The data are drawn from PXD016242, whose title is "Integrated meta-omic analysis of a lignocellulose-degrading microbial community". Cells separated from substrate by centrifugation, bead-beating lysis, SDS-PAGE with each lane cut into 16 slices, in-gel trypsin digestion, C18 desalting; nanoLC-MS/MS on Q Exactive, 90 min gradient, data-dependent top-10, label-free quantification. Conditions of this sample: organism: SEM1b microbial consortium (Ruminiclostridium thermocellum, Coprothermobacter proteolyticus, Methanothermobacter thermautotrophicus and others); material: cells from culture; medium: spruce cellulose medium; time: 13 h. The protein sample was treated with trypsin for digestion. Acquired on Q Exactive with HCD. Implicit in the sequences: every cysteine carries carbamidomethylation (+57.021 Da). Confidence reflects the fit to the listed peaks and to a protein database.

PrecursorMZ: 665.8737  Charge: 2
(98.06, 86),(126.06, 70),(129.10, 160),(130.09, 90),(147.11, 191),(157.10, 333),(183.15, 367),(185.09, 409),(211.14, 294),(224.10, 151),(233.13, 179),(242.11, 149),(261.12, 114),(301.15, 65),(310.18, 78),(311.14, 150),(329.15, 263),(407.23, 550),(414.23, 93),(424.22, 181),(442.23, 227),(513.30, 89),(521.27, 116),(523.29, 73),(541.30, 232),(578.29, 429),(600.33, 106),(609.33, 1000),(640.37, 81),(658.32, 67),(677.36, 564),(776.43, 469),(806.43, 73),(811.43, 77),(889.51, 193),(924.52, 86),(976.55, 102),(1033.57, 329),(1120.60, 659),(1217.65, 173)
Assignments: 609.33 (y12 2+), 1120.60 (y11), 677.36 (y6), 407.23 (y3), 776.43 (y7), 578.29 (y5), 185.09 (int PS), 183.15 (a2), 157.10 (int VG), 1033.57 (y10), 211.14 (b2), 329.15 (int PSGS), 541.30 (int PSGSLV), 442.23 (b5), 889.51 (y8), 147.11 (y1), 424.22 (b5-H2O), 233.13 (int PY-CO), 1217.65 (y12), 129.10 (y1-H2O), 224.10 (int PSG-H2O), 242.11 (int PSG), 521.27 (y4), 261.12 (int PY), 600.33 (y12-H2O 2+), 976.55 (y9), 414.23 (a5), 130.09 (y1-NH3), 924.52 (b10), 310.18 (y2)
Match: IPSGSLVVGNPYK
Conf.: firm
Mods: none
Elemental formula: C61H99N15O18
Calculated monoisotopic mass: 1329.7293 Da
Intensity explained: 91%
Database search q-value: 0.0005
Protein match: Putative carbonic anhydrase (paaY, B5Y950)
Protein positions: 126-138
Taxon: Coprothermobacter proteolyticus